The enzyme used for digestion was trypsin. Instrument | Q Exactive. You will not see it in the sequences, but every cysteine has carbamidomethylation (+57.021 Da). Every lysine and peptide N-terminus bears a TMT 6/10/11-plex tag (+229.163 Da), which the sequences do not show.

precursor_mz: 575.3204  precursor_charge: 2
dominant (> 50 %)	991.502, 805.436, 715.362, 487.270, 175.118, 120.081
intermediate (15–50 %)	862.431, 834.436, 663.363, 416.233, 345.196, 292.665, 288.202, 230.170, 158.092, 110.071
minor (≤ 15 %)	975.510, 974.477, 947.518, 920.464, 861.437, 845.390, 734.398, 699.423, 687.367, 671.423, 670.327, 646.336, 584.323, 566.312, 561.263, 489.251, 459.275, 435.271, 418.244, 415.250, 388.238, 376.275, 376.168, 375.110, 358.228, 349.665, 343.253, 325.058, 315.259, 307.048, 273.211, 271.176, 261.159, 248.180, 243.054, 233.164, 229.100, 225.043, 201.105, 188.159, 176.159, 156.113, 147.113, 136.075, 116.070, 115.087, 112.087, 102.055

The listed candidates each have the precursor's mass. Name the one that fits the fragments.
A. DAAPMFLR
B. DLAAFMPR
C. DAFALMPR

DAAPMFLR, option A. A count of matched b and y ions gives 14 for A, 4 for B and 6 for C.

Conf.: firm, 99%
Fragment matches: 112.09 (Imm-R-NH3) | 120.08 (Imm-F) | 158.09 (y1-NH3) | 175.12 (y1) | 201.11 (int(PM-CO)) | 229.10 (int(PM)) | 230.17 (cleaved tag) | 233.16 (int(FL-CO)) | 261.16 (int(FL)) | 271.18 (y2-NH3) | 288.20 (y2) | 345.20 (b1) | 376.17 (int(PMF)) | 388.24 (a2) | 416.23 (b2) | 418.24 (y3-NH3) | 435.27 (y3) | 459.28 (a3) | 487.27 (b3) | 489.25 (int(PMFL)) | 566.31 (y4) | 584.32 (b4) | 646.34 (y5-NH3) | 663.36 (y5) | 687.37 (a5) | 715.36 (b5) | 734.40 (y6) | 805.44 (y7) | 834.44 (a6) | 862.43 (b6) | 947.52 (a7) | 975.51 (b7)